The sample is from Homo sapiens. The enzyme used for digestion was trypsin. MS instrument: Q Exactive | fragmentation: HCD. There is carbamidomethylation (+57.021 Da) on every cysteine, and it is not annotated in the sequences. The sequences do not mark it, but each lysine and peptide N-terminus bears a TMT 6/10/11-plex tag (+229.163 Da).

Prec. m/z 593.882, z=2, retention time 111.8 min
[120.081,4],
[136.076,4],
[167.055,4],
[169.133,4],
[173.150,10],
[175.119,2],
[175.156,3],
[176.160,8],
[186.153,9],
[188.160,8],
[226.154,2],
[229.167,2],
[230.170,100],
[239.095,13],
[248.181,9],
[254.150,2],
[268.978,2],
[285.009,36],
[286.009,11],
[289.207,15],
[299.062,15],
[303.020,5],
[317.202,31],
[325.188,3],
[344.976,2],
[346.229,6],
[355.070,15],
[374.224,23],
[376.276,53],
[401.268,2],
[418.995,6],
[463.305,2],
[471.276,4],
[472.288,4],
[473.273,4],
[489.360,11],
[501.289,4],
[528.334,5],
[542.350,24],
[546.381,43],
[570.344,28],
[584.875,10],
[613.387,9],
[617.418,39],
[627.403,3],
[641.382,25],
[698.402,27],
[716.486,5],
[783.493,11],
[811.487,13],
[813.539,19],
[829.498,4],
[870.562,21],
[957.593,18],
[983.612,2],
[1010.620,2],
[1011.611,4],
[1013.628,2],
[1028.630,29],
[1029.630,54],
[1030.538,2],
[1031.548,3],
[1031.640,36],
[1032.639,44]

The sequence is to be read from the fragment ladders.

The uncharged mass of the precursor at m/z 593.882 (2+) is 1185.749 Da.

The y series is read from the C-terminus and starts from water plus a proton (19.018):
y1 376.276: +357.258 = K(+229.16)
y2 489.360: +113.084 = L/I
y3 546.381: +57.021 = G
y4 617.418: +71.037 = A
y5 716.486: +99.068 = V
y6 813.539: +97.053 = P
y7 870.562: +57.023 = G
Remaining mass between the last y ion and MH+: 316.19 = S with the terminal +229.16

b series, read from the N-terminus, starting from a proton (1.007):
b1 317.202: +316.195 = S with the terminal +229.16
b2 374.224: +57.022 = G
b3 471.276: +97.052 = P
b4 570.344: +99.068 = V
b5 641.382: +71.038 = A
b6 698.402: +57.020 = G
b7 811.487: +113.085 = L/I
Beyond the last b ion, up to the whole peptide (MH+, less water): 357.26 = K(+229.16)

Assigned peptide SGPVAGIK, theoretical mass 1185.749 Da. Note that the steps do not separate L from I.

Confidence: near certain, 99%
Fragment ions: y1 (376.276), y2 (489.360), y3 (546.381), y4 (617.418), y5 (716.486), y6 (813.539), y7 (870.562), b1 (317.202), b2 (374.224), b3 (471.276), b4 (570.344), b5 (641.382), b6 (698.402), b7 (811.487), a1 (289.207), a2 (346.229), a4 (542.350), a5 (613.387), a7 (783.493), prec-H2O²⁺ (584.875), int(GPV) (254.150), int(GPVA) (325.188), intact tag (230.170)